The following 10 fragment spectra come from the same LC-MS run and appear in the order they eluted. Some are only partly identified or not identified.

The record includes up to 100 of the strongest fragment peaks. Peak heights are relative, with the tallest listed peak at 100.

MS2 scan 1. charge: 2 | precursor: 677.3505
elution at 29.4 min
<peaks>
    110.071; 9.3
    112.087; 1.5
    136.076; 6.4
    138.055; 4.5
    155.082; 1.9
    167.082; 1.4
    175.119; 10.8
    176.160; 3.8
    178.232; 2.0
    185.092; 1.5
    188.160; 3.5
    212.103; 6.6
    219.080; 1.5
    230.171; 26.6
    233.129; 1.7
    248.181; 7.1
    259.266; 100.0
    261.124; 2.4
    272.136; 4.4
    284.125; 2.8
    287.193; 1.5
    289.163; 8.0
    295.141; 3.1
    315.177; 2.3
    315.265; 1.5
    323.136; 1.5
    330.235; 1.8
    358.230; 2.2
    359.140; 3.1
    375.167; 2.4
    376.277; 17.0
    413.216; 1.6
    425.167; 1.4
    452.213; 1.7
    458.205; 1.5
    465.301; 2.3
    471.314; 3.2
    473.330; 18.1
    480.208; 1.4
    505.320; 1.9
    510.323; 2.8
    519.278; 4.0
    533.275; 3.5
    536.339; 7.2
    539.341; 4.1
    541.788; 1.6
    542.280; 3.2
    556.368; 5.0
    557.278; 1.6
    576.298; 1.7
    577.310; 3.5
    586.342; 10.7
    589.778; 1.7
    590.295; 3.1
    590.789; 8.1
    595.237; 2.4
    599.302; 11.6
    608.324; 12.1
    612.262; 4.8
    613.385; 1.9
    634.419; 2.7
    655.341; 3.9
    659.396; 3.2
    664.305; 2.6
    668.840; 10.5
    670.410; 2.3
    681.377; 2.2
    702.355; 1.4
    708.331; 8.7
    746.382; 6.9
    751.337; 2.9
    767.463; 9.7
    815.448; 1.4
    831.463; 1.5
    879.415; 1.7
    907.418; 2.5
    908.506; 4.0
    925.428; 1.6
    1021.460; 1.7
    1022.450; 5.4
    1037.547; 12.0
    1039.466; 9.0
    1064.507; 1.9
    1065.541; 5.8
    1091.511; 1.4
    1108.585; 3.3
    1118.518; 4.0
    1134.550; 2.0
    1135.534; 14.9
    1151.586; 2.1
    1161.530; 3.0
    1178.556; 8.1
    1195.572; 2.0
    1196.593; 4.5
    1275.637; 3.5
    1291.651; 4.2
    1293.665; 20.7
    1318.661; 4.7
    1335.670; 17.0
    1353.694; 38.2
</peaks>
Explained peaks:
175.119 → y1
289.163 → y2
746.382 → y7
287.193 → b1
358.230 → b2
471.314 → b3
608.324 → b4
1065.541 → b9
272.136 → y2-NH3
330.235 → a2
1037.547 → a9
668.840 → precursor-NH3²⁺
1353.694 → precursor
112.087 → imm(R-NH3)
230.171 → intact tag
Match: (tmt)-GALDTAGVENR + a sodium ion in place of a proton (+21.982 Da) (site open) [0.40]

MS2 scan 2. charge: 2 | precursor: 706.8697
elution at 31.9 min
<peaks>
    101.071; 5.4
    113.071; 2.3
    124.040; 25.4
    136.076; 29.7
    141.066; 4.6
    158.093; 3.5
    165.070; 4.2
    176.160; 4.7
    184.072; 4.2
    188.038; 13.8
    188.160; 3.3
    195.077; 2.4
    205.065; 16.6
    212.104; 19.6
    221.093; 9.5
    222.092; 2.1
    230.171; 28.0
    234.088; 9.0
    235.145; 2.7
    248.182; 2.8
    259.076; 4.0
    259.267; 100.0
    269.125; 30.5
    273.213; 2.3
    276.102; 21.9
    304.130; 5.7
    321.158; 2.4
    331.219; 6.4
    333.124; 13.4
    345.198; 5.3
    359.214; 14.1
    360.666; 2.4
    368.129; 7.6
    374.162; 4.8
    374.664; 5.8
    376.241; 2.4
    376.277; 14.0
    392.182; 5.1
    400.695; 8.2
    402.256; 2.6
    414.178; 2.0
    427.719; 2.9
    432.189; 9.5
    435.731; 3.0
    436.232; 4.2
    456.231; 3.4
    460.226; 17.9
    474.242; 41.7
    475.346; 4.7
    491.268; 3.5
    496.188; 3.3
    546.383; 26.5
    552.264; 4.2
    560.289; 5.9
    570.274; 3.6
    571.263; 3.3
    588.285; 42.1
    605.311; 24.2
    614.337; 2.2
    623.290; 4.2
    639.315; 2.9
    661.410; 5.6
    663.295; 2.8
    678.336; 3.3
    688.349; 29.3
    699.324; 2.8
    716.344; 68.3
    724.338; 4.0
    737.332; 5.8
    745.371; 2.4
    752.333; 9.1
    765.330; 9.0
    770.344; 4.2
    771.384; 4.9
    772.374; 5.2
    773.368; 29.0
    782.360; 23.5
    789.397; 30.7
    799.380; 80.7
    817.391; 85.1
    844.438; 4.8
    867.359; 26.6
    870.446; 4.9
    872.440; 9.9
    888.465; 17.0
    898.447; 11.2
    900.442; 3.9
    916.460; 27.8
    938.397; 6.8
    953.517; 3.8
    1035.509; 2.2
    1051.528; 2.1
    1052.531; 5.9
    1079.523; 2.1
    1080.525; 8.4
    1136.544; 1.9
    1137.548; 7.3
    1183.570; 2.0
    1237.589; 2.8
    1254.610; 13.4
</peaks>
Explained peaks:
376.277 → y1
475.346 → y2
546.383 → y3
661.410 → y4
953.517 → y6
345.198 → b1
460.226 → b2
623.290 → b3
752.333 → b4
867.359 → b5
938.397 → b6
724.338 → a4
136.076 → imm(Y)
230.171 → intact tag
Match: (tmt)-DDYEN(deam)AVK(tmt) [0.90]

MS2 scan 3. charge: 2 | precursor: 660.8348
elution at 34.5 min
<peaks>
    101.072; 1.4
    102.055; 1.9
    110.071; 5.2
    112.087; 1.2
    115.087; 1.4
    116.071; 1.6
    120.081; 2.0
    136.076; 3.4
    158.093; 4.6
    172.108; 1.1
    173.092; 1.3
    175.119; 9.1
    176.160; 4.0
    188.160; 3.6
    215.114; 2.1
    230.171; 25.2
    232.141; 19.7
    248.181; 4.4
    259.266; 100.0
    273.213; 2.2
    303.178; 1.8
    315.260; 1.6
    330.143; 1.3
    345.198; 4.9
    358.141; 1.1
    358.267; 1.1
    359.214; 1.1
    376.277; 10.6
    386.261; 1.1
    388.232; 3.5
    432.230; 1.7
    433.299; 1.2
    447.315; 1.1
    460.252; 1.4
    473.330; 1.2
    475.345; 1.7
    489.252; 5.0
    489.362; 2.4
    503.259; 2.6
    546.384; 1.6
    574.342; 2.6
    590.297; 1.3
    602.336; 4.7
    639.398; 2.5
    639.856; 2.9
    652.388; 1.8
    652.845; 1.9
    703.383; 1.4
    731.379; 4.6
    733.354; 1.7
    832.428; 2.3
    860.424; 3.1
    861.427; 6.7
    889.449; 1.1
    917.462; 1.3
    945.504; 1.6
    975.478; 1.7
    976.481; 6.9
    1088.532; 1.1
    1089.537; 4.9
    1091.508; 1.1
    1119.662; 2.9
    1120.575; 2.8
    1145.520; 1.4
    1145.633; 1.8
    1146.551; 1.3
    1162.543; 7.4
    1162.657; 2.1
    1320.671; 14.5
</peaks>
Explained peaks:
175.119 → y1
232.141 → y2
460.252 → y4
975.478 → y9
345.198 → b1
432.230 → b2
489.252 → b3
602.336 → b4
731.379 → b5
860.424 → b6
1088.532 → b8
158.093 → y1-NH3
215.114 → y2-NH3
330.143 → y3-NH3
574.342 → a4
703.383 → a5
832.428 → a6
102.055 → imm(E)
112.087 → imm(R-NH3)
230.171 → intact tag
861.427 → b6 iso1
976.481 → y9 iso1
1089.537 → b8 iso1
Match: (tmt)-DSGIEEIDGR selected as M+1 [0.99]

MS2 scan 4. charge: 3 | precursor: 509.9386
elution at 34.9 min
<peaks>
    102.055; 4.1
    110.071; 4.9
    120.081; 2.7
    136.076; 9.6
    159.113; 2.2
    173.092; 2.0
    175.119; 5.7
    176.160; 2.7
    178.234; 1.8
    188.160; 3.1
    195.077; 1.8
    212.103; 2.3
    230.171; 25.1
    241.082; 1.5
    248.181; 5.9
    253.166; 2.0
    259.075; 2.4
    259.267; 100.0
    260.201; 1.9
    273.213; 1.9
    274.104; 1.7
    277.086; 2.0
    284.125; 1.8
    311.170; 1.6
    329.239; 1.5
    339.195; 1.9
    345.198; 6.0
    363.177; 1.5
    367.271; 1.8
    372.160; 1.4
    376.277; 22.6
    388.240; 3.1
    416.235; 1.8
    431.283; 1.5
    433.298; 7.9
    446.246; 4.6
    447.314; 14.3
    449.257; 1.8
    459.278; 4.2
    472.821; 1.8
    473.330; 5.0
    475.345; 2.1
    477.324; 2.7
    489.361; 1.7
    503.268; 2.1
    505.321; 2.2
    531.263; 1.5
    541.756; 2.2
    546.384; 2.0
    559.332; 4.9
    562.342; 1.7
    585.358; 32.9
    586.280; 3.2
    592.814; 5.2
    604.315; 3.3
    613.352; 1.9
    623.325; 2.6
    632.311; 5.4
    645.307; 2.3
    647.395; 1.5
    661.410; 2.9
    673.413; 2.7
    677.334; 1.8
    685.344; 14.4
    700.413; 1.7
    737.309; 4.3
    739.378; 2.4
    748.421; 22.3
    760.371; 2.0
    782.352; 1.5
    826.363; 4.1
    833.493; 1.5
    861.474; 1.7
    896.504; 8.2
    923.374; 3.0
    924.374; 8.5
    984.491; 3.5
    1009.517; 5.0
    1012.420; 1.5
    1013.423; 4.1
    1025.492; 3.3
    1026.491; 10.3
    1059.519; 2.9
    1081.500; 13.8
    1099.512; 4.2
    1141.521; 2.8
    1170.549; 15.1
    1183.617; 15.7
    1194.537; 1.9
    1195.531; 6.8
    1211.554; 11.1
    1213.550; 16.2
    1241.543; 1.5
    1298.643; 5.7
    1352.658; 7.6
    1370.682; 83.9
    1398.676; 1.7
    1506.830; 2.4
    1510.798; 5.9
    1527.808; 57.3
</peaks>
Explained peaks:
376.277 → y1
447.314 → y2
896.504 → y6
1183.617 → y9
345.198 → b1
416.235 → b2
503.268 → b3
632.311 → b4
760.371 → b5
1081.500 → b8
388.240 → a2
604.315 → a4
1527.808 → precursor
102.055 → imm(E)
230.171 → intact tag
Match: (tmt)-DASEQLADAK(tmt) and a sodium ion in place of a proton (+21.982 Da), position not fixed by the fragments [0.40]

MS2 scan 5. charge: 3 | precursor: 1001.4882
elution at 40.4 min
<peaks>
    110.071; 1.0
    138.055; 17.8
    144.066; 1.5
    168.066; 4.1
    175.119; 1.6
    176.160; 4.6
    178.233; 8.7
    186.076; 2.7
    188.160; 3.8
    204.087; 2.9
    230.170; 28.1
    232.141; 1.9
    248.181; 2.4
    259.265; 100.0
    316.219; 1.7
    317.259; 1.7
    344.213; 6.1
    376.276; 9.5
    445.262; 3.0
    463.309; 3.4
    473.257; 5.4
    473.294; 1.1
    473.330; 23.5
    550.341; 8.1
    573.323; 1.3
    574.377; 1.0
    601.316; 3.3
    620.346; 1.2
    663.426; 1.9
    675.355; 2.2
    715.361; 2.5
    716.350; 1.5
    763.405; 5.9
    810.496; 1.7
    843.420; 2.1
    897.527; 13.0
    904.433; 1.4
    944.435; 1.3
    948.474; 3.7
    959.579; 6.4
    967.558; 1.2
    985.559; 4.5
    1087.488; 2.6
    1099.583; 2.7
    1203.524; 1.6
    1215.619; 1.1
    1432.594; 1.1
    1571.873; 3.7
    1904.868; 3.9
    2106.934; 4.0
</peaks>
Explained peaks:
376.276 → y1
463.309 → y2
550.341 → y3
663.426 → y4
810.496 → y5
897.527 → y6
1099.583 → y8
1571.873 → y10
344.213 → b1
473.257 → b2
601.316 → b3
715.361 → b4
843.420 → b5
1087.488 → b7
316.219 → a1
445.262 → a2
573.323 → a3
675.355 → int DK(tmt)DS
230.170 → intact tag
Match: (tmt)-NEQNQEDN(deam)NDK(tmt)DSN(deam)SFISSK(tmt) [0.55]; or (tmt)-NEQNQEDNN(deam)DK(tmt)DSN(deam)SFISSK(tmt) [0.45]
Positional isomers that this scan does not fully resolve.

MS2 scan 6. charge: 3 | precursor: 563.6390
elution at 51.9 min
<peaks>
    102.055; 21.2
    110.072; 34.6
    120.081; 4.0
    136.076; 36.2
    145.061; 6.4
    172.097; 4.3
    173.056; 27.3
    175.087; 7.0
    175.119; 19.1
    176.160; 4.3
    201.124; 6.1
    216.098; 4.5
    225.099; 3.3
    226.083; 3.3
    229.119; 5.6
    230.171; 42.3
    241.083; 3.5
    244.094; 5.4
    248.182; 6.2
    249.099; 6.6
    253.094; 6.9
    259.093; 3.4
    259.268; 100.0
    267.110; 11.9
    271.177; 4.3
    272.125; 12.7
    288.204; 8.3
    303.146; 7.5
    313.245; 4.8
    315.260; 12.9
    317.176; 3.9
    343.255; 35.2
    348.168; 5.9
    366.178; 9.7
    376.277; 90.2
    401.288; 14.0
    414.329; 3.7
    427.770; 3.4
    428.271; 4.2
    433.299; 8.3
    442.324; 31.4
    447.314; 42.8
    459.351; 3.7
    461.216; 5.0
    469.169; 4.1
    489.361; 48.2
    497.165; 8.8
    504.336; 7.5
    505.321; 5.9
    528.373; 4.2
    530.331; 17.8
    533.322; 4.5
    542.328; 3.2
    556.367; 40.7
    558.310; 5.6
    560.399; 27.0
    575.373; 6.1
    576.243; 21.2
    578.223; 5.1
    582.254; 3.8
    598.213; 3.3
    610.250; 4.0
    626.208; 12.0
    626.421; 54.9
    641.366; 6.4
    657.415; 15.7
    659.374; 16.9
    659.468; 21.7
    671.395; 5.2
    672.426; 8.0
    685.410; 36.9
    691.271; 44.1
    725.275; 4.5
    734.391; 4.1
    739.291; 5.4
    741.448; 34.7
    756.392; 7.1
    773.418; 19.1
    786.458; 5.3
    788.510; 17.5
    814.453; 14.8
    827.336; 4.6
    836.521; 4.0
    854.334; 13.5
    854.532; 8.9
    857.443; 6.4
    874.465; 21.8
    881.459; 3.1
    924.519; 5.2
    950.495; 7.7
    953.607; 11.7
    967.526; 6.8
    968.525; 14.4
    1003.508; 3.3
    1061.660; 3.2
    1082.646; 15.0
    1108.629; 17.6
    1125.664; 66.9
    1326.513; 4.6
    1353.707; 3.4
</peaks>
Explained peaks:
175.119 → y1
288.204 → y2
401.288 → y3
530.331 → y4
659.374 → y5
773.418 → y6
874.465 → y7
1003.508 → y8
343.255 → b1
442.324 → b2
556.367 → b3
685.410 → b4
814.453 → b5
271.177 → y2-NH3
641.366 → y5-H2O
756.392 → y6-NH3
857.443 → y7-NH3
315.260 → a1
414.329 → a2
528.373 → a3
657.415 → a4
786.458 → a5
102.055 → imm(E)
230.171 → intact tag
Match: (tmt)-IVNEETNEELIR selected as M+1 [0.99]

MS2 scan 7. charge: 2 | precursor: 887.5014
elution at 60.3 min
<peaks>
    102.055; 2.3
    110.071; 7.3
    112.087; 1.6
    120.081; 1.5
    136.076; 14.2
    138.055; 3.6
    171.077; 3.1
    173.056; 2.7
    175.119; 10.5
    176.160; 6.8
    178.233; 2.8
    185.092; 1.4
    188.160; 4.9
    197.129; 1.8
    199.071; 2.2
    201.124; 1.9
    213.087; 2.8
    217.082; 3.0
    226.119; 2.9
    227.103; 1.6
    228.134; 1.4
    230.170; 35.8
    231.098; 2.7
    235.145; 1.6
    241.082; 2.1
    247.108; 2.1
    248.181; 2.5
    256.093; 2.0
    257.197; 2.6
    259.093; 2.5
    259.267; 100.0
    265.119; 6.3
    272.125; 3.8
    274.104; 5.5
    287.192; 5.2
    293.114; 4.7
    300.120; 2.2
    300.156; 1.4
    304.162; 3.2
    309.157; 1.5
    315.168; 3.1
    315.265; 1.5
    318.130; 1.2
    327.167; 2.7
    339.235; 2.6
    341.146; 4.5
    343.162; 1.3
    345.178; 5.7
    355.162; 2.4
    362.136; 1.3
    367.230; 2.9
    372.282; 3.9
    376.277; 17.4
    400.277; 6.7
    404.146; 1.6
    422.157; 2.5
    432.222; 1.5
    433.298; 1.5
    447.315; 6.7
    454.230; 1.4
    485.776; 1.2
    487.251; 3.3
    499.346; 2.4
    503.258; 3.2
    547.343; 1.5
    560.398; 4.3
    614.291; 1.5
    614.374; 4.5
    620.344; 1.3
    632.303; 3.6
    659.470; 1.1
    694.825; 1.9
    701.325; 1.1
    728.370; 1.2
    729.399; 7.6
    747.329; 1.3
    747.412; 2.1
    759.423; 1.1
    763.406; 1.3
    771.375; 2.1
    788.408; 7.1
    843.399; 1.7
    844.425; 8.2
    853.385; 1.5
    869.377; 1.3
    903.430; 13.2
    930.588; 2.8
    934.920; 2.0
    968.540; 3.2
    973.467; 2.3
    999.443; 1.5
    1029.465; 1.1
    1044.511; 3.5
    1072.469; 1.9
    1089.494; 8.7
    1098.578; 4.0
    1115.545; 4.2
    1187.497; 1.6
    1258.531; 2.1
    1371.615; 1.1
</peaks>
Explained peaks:
376.277 → y1
447.315 → y2
560.398 → y3
659.470 → y4
930.588 → y7
287.192 → b1
400.277 → b2
499.346 → b3
614.374 → b4
729.399 → b5
844.425 → b6
973.467 → b7
1044.511 → b8
1115.545 → b9
372.282 → a2
102.055 → imm(E)
230.170 → intact tag
Match: (tmt)-GLVDDN(deam)EAAVIAK(tmt) [0.99]

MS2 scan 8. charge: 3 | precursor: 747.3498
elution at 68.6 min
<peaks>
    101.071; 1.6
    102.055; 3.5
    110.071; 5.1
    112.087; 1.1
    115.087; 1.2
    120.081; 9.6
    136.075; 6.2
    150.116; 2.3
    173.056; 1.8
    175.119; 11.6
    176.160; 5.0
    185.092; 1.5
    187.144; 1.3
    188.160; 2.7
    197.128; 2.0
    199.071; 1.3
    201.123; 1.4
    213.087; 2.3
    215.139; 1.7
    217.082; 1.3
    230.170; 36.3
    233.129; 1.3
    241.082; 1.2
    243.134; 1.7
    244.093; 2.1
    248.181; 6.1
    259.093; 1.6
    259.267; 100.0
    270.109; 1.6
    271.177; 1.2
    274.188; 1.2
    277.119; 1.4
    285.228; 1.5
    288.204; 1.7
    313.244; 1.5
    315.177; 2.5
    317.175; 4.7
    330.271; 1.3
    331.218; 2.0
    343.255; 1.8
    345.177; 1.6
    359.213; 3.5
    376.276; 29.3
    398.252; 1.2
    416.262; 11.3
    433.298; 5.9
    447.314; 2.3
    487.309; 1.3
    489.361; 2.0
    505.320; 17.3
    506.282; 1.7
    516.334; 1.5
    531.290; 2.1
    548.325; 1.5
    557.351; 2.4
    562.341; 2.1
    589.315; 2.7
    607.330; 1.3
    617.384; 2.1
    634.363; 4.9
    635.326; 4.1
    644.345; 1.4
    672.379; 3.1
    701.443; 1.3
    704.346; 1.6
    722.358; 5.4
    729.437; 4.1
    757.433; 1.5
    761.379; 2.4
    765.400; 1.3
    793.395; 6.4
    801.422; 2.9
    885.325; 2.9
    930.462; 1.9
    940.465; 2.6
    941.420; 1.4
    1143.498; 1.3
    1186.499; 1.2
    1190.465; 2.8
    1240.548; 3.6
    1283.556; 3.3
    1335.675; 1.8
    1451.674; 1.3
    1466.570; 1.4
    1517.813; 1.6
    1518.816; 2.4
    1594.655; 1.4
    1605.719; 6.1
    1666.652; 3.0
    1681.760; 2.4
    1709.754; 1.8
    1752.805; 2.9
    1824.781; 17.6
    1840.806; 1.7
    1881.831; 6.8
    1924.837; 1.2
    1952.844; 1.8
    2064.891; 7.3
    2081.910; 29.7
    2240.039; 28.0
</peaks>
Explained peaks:
175.119 → y1
288.204 → y2
416.262 → y3
531.290 → y4
761.379 → y6
1605.719 → y13
1881.831 → y15
941.420 → y15²⁺
359.213 → b1
506.282 → b2
635.326 → b3
722.358 → b4
793.395 → b5
940.465 → b6
1709.754 → b12
1824.781 → b13
1952.844 → b14
271.177 → y2-NH3
398.252 → y3-H2O
1186.499 → y9-NH3
1283.556 → y10-NH3
704.346 → b4-H2O
331.218 → a1
607.330 → a3
765.400 → a5
1681.760 → a12
1924.837 → a14
2240.039 → precursor
101.071 → imm(Q)
102.055 → imm(E)
112.087 → imm(R-NH3)
120.081 → imm(F)
136.075 → imm(Y)
230.170 → intact tag
Match: (tmt)-EFESAFPYQETEDQLR plus a sodium ion in place of a proton (+21.982 Da), site not determined [0.90]

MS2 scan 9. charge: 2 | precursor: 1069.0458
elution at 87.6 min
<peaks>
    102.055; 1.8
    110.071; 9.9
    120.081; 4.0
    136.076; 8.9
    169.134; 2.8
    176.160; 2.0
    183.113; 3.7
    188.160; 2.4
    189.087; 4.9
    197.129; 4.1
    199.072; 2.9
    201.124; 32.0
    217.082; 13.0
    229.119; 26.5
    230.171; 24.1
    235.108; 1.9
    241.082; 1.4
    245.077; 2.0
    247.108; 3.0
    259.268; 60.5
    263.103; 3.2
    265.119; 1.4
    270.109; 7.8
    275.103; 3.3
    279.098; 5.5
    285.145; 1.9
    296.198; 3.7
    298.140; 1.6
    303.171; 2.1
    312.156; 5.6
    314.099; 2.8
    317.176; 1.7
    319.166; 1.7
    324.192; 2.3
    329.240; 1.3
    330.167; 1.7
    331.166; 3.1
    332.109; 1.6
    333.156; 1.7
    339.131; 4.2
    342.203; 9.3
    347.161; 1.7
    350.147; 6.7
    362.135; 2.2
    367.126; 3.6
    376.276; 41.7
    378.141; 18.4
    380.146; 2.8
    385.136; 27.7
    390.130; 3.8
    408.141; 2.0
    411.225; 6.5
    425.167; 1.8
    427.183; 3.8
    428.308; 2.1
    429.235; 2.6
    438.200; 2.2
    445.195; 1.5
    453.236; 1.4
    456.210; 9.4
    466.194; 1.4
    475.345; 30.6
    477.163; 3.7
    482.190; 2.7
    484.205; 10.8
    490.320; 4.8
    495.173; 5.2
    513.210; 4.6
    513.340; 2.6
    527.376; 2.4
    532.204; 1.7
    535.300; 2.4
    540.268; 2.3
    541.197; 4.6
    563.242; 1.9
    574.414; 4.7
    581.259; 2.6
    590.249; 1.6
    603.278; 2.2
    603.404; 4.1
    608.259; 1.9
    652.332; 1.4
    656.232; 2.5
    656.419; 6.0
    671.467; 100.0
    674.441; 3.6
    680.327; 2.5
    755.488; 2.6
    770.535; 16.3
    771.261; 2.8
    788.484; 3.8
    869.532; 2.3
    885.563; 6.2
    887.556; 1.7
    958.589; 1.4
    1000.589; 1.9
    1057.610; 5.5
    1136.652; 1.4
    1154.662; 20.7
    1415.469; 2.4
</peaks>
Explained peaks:
376.276 → y1
475.345 → y2
574.414 → y3
671.467 → y4
770.535 → y5
885.563 → y6
1000.589 → y7
1057.610 → y8
1154.662 → y9
229.119 → b2
342.203 → b3
429.235 → b4
1136.652 → y9-H2O
324.192 → b3-H2O
411.225 → b4-H2O
540.268 → b5-H2O
201.124 → a2
169.134 → int VP-CO
189.087 → int SE-CO
197.129 → int VP
199.072 → int SE-H2O
217.082 → int SE
235.108 → int DF-CO
263.103 → int DF
270.109 → int PGD
279.098 → int YD
296.198 → int VPV
312.156 → int DVP
330.167 → int LSE
362.135 → int SEY-H2O
380.146 → int SEY
385.136 → int PGDD
390.130 → int EYD-H2O
408.141 → int EYD
427.183 → int DDVP
484.205 → int PGDDV
495.173 → int SEYD
581.259 → int PGDDVP
102.055 → imm(E)
120.081 → imm(F)
136.076 → imm(Y)
230.171 → intact tag
Match: DLLSEYDFPGDDVPVVK(tmt) [0.99]

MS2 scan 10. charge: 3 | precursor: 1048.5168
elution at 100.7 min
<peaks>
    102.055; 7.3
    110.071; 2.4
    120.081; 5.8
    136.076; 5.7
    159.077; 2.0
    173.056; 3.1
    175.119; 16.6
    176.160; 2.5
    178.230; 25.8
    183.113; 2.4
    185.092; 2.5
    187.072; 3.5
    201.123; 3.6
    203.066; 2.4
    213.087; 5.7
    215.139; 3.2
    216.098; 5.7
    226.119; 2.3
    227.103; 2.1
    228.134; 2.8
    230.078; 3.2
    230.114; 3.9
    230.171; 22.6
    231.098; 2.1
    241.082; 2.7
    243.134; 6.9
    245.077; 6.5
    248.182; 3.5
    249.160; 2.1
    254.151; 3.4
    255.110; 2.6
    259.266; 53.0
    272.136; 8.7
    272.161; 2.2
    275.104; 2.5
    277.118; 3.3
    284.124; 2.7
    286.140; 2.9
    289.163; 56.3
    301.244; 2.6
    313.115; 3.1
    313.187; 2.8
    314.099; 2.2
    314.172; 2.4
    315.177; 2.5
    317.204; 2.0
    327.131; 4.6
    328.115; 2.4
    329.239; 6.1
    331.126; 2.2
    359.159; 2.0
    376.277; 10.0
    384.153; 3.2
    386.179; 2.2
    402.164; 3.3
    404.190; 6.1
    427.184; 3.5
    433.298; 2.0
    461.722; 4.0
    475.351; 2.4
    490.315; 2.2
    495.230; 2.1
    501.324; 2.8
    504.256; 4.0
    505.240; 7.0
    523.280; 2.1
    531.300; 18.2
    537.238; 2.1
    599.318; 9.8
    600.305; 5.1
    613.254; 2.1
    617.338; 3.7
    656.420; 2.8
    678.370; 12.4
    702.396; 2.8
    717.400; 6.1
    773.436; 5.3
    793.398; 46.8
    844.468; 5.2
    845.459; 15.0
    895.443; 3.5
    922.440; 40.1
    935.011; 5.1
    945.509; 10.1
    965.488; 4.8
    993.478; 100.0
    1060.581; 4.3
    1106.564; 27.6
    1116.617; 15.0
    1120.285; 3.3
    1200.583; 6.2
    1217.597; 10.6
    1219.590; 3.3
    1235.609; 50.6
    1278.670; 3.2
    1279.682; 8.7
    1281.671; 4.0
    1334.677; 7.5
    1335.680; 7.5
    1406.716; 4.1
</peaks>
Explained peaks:
175.119 → y1
289.163 → y2
404.190 → y3
505.240 → y4
717.400 → y6
845.459 → y8
1116.617 → y11
1279.682 → y12
329.239 → b1
531.300 → b3
678.370 → b4
793.398 → b5
922.440 → b6
993.478 → b7
1106.564 → b8
1235.609 → b9
1334.677 → b10
272.136 → y2-NH3
386.179 → y3-H2O
1217.597 → b9-H2O
301.244 → a1
965.488 → a7
159.077 → int TG
203.066 → int SD
213.087 → int TE-H2O
215.139 → int LT
216.098 → int NT
228.134 → int GAV
230.078 → int N(deam)N
230.114 → int TGA
231.098 → int TE
243.134 → int LE
245.077 → int DE
254.151 → int GLT-H2O
272.161 → int GLT
313.115 → int TN(deam)N-H2O
314.172 → int EAL
331.126 → int TN(deam)N
102.055 → imm(E)
120.081 → imm(F)
136.076 → imm(Y)
230.171 → intact tag
1335.680 → b10 iso1
Match: (tmt)-VSDFDEALEVANNTEYGLTGAVITN(deam)NR selected as M+1 [0.85]

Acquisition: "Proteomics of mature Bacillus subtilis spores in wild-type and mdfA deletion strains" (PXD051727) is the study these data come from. Sampled organism(s): Bacillus subtilis PY79. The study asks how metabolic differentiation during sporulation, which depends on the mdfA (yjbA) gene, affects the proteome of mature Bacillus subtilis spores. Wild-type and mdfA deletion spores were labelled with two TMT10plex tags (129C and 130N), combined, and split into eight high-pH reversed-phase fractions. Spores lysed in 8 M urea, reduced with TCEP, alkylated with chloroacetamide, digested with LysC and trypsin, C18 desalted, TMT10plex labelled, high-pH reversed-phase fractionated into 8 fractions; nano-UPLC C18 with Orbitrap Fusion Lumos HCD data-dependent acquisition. Sample conditions: strain: PY79; material: mature spores; extract: high pH reversed-phase peptide fraction; fraction: 1. The proteins underwent trypsin digestion.